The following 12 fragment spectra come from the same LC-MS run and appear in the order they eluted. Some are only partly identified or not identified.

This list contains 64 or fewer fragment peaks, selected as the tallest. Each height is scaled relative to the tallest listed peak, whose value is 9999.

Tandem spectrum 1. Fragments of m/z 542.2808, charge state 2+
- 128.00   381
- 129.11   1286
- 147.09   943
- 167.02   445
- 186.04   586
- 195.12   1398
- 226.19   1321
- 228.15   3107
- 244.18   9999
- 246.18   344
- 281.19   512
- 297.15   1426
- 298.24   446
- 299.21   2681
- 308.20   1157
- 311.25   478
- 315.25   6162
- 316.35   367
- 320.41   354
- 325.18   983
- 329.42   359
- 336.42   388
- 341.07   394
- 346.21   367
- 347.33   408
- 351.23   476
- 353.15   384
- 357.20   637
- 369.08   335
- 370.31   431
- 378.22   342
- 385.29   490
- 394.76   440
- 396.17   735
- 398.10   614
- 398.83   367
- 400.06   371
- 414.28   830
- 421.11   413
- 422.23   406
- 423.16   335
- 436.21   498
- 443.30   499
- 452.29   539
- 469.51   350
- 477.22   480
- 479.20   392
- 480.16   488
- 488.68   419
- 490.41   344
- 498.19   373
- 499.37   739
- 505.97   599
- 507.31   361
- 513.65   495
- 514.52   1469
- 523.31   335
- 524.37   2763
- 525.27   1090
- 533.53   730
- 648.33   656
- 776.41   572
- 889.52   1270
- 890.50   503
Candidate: GHLQNGTGTAK (confidence 80%)
Fragment assignments: y1-H2O at 129.11; y1 at 147.09; a2 at 167.02; b2 at 195.12; b3 at 308.20; b4 at 436.21; y5 at 477.22; y7 at 648.33; y8 at 776.41; y9 at 889.52; y9 iso1 at 890.50

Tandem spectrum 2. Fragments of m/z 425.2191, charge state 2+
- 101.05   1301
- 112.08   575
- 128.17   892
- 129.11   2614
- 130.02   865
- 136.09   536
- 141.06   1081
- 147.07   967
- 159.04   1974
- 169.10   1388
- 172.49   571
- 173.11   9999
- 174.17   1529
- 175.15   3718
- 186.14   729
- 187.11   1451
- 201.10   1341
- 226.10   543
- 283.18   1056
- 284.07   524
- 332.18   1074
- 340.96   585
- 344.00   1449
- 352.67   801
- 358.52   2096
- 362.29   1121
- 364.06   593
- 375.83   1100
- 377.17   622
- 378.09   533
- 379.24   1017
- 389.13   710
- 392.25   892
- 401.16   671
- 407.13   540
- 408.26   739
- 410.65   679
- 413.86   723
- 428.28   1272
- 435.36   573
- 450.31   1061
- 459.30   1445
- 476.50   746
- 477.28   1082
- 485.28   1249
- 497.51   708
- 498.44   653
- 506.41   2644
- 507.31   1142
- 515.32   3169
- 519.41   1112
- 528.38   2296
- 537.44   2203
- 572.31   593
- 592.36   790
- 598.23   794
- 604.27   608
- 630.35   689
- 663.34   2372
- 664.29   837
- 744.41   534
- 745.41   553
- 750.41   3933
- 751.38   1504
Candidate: VSADDKSK (confidence 95%)
Intensity explained: 29%
Fragment assignments: y1-H2O at 129.11; y1 at 147.07; a2 at 159.04; b2-H2O at 169.10; b2 at 187.11; y6^2 at 332.18; y3 at 362.29; y7^2 at 375.83; y4-H2O at 459.30; y4 at 477.28; y5 at 592.36; b6-H2O at 598.23; y6 at 663.34; y6 iso1 at 664.29; y7 at 750.41; y7 iso1 at 751.38

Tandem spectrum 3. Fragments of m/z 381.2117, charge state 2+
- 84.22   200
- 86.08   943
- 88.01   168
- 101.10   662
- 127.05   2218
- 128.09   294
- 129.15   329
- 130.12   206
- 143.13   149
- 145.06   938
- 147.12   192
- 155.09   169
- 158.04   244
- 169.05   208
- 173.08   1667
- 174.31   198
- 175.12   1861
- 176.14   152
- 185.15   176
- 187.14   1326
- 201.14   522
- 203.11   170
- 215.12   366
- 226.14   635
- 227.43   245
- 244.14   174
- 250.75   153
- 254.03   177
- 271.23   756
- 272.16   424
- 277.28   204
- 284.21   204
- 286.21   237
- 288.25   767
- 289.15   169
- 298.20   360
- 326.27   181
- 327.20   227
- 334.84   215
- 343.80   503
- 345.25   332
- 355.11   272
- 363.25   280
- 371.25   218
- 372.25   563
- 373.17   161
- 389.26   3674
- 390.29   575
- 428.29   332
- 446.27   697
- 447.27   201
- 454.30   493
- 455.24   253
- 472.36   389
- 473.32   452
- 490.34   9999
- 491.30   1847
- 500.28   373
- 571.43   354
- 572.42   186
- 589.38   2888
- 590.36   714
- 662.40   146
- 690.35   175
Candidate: GDVTTIR (confidence 95%)
Intensity explained: 67%
Fragment assignments: imm. L/I at 86.08; a2 at 145.06; b2 at 173.08; y1 at 175.12; y2-NH3 at 271.23; b3 at 272.16; y2 at 288.25; a4 at 345.25; b4-H2O at 355.11; y3-H2O at 371.25; y3 at 389.26; y3 iso1 at 390.29; a5 at 446.27; y4-H2O at 472.36; y4-NH3 at 473.32; y4 at 490.34; y4 iso1 at 491.30; y5-H2O at 571.43; y5 at 589.38; y5 iso1 at 590.36

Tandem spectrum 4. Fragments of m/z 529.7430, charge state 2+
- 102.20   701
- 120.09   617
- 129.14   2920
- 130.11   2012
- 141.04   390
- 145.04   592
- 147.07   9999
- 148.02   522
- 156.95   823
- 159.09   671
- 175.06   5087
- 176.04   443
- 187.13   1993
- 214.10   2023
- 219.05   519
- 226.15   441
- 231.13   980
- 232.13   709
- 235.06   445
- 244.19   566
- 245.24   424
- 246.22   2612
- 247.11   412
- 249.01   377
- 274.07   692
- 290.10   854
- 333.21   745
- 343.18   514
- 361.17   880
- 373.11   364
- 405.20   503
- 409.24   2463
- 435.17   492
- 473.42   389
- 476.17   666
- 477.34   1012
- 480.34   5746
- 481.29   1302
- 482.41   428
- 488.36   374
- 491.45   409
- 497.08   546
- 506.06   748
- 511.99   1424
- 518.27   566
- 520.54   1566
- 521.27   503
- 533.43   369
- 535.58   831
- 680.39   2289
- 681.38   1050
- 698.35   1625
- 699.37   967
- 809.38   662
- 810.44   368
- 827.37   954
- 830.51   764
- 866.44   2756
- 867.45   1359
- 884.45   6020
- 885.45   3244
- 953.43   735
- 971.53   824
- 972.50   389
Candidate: no confident match

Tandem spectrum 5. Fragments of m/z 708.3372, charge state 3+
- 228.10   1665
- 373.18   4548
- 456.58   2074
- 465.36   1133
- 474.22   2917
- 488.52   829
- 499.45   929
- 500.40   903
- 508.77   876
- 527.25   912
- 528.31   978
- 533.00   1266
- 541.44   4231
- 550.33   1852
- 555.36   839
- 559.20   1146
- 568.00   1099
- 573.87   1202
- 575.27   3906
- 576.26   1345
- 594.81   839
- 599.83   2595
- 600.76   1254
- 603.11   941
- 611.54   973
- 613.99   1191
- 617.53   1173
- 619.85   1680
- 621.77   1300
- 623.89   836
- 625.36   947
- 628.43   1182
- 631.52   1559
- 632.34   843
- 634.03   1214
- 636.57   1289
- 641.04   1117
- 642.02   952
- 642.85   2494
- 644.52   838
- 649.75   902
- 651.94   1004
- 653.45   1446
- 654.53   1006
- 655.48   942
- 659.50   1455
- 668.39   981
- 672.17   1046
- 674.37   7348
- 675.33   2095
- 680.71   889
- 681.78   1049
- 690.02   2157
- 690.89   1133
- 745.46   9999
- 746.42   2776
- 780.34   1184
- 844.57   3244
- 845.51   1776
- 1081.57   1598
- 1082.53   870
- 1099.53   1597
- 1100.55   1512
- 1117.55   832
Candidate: no confident match

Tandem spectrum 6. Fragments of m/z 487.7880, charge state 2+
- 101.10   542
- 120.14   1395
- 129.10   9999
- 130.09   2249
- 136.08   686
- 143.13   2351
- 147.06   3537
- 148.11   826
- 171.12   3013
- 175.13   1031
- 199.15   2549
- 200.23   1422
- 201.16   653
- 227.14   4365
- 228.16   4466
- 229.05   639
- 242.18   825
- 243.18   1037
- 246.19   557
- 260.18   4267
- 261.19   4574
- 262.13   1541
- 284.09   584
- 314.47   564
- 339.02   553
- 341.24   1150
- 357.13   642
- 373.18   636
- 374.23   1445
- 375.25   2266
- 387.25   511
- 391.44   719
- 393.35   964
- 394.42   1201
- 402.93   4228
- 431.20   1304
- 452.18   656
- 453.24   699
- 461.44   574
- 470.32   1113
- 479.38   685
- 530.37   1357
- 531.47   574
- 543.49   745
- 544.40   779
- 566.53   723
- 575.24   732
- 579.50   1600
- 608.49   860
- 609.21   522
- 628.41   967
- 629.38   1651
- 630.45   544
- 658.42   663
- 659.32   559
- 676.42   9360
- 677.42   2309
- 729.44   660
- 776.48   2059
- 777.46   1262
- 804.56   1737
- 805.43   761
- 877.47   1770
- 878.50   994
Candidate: unknown

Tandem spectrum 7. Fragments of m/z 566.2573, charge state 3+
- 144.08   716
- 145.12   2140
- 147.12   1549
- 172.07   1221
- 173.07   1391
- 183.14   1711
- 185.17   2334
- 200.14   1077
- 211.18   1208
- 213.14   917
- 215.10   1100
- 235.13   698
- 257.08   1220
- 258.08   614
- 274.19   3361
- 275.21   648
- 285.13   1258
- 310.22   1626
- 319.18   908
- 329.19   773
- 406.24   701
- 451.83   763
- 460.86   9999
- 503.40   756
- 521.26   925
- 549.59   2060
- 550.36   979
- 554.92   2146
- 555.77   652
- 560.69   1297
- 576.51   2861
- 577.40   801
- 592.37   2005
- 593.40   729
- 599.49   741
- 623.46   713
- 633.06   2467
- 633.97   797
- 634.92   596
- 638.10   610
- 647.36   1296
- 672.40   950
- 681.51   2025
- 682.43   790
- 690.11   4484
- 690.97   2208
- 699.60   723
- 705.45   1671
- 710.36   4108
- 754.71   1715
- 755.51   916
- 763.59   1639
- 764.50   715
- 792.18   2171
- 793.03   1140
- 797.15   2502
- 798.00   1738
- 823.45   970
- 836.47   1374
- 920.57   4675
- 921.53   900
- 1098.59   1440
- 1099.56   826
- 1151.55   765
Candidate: not identified

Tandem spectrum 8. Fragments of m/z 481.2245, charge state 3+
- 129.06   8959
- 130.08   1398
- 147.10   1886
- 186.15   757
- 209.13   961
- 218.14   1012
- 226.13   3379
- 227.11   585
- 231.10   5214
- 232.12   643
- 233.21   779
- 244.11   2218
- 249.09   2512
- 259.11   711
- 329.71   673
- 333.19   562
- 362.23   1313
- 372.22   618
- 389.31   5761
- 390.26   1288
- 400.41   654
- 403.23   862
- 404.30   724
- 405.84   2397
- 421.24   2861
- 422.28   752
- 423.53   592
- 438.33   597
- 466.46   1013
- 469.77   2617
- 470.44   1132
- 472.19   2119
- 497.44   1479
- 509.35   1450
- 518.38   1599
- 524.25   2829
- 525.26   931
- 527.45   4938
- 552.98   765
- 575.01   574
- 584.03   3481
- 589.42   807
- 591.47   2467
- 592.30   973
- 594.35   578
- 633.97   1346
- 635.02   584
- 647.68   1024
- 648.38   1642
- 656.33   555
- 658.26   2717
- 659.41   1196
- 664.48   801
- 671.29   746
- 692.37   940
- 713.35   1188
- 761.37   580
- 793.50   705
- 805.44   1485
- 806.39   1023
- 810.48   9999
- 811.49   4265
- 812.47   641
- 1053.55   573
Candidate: not identified

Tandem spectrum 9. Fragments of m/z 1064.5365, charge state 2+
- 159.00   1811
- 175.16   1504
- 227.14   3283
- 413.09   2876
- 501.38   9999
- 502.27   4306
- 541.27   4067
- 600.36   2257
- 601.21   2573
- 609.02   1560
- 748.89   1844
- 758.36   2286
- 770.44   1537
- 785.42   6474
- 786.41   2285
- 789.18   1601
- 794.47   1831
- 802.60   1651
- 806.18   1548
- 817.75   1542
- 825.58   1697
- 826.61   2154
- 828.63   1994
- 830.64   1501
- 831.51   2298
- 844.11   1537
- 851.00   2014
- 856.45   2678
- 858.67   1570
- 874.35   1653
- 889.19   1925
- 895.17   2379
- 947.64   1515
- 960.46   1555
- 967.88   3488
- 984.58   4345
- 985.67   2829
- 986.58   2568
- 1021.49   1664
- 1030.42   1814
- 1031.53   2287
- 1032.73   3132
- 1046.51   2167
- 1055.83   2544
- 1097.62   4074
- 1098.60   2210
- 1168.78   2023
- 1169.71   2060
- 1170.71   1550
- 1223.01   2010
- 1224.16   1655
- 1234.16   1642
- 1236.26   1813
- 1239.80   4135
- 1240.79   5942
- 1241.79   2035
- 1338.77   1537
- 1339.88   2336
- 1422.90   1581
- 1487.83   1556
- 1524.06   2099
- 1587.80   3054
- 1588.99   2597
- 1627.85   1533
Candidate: no reliable match

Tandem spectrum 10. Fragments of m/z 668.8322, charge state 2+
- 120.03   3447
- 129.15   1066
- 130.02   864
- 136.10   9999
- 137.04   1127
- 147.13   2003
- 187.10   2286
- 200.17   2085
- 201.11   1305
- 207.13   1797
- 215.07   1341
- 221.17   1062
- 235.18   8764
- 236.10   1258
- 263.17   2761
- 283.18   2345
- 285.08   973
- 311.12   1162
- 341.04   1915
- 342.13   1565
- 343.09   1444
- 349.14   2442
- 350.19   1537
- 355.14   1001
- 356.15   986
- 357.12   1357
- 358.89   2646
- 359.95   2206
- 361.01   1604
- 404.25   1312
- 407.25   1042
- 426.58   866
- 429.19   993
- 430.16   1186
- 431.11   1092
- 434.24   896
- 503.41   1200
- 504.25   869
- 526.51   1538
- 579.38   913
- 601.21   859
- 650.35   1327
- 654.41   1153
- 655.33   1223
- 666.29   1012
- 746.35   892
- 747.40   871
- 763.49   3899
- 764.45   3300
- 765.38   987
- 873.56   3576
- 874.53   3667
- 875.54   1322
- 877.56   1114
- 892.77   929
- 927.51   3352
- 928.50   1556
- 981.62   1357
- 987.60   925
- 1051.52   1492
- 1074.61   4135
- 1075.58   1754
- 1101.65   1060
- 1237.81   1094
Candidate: VYFYNNEFIK (confidence 98%)
Intensity explained: 38%
Fragment assignments: imm. F at 120.03; y1-H2O at 129.15; imm. Y at 136.10; y1 at 147.13; a2 at 235.18; b2 at 263.17; y3 at 407.25; y5 at 650.35; y6 at 764.45; y6 iso1 at 765.38; y7 at 927.51; y7 iso1 at 928.50; y8 at 1074.61; y8 iso1 at 1075.58

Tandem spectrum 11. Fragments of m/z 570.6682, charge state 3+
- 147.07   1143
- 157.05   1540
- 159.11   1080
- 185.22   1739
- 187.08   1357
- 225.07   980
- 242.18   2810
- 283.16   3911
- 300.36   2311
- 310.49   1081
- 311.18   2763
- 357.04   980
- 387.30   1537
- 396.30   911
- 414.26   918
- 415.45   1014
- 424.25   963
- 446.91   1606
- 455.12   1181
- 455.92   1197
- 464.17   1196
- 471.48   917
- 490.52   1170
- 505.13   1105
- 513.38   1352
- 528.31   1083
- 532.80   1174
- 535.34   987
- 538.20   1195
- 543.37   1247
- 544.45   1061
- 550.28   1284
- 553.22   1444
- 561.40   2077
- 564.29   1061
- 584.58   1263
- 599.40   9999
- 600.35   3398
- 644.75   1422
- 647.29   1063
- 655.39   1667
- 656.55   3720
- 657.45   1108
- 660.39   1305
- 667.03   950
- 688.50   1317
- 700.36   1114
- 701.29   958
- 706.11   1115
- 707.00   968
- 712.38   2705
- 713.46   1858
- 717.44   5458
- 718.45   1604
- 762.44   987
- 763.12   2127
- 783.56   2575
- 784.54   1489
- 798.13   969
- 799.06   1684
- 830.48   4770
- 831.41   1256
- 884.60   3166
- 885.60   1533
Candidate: no reliable match

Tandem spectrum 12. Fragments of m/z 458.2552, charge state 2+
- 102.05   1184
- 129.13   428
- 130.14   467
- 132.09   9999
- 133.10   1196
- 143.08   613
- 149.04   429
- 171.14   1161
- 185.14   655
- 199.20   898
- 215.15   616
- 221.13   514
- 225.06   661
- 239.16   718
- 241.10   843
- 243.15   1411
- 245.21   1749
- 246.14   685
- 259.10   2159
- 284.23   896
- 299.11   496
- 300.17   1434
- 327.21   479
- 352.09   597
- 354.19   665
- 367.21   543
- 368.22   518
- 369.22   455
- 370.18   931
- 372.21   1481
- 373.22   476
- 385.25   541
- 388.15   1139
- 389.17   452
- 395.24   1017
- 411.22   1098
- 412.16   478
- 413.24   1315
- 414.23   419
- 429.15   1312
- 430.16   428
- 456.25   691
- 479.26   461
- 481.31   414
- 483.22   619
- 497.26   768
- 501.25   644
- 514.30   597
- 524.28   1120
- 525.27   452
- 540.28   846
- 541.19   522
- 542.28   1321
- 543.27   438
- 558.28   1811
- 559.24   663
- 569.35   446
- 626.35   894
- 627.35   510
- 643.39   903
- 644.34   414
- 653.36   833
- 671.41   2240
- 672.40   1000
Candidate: IGLEEELL (confidence 90%)
Intensity explained: 43%
Fragment assignments: y1 at 132.09; a2 at 143.08; b2 at 171.14; y2 at 245.21; b3 at 284.23; a4 at 385.25; b4-H2O at 395.24; b4 at 413.24; b4 iso1 at 414.23; a5 at 514.30; b5-H2O at 524.28; b5-H2O iso1 at 525.27; b5 at 542.28; b5 iso1 at 543.27; a6 at 643.39; b6-H2O at 653.36; b6 at 671.41; b6 iso1 at 672.40

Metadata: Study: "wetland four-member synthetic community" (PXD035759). A four-species synthetic wetland community (cellulolytic fermenter, sulfate reducer, hydrogenotrophic and acetoclastic methanogens) was grown on cellulose for 7 days, with or without daily sulfate addition, to study cross-feeding and the response to sulfate intrusion. Cell pellets lysed in SDS/DTT buffer at 60 °C, TCA/acetone precipitation, filter-aided sample preparation with Trypsin/LysC digestion; 2D-LC-MS/MS, label-free, on an Orbitrap instrument. Recorded for this sample: organism: Ruminiclostridium cellulolyticum + Desulfovibrio vulgaris + Methanospirillum hungatei + Methanosaeta concilii; strain: H10 + Hildenborough + JF-1 + GP6; material: cells (quad-culture cell pellet); medium: modified VM medium with 10 g/L cellulose. The digestion used trypsin. Data were collected with HCD fragmentation on LTQ Orbitrap Elite. MS2 resolution: low (0.5 m/z tolerance).